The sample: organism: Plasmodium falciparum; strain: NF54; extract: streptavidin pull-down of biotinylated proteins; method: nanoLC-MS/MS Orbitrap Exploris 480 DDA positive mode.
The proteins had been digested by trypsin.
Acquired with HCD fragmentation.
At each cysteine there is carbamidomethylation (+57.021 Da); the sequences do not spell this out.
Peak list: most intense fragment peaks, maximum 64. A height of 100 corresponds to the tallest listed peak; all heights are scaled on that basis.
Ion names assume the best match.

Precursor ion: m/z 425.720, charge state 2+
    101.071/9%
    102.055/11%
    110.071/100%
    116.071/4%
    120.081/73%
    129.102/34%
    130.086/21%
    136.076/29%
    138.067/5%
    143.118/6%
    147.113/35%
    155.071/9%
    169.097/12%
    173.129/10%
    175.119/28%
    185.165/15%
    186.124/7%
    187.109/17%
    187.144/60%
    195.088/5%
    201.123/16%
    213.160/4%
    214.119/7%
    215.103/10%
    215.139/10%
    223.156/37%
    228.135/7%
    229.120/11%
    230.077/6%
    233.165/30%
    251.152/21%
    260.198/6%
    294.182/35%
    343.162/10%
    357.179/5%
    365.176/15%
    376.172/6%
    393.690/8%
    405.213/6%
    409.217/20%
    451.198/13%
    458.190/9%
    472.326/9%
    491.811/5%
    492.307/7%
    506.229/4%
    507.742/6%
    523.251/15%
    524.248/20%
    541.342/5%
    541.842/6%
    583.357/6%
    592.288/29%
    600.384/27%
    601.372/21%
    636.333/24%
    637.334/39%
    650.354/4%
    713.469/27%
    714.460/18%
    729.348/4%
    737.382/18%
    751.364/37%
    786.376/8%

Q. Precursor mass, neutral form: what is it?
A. That works out to 849.425 Da: (m/z − 1.00728) × 2.

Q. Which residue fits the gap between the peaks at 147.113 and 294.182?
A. Between the peaks lies a gap of 147.069, matching phenylalanine (F), for which the residue mass is 147.068.

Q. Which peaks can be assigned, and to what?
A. 147.113 -> y1+ +K, 294.182 -> y2+ +F, 523.251 -> y4+ +ND, 636.333 -> y5+ +I, 751.364 -> y6+ +D, 215.103 -> b2+ +VD, 129.102 -> y1-H2O+, 130.086 -> y1-NH3+, 506.229 -> y4-NH3+, 187.109 -> a2+, 343.162 -> internal-DIN, 458.190 -> internal-DIND, 120.081 -> imm F

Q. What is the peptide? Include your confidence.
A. VDINDFK
Posterior probability: 98%

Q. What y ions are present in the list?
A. y1, y2, y4, y5 and y6.

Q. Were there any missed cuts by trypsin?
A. No, none.

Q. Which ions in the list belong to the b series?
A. b2.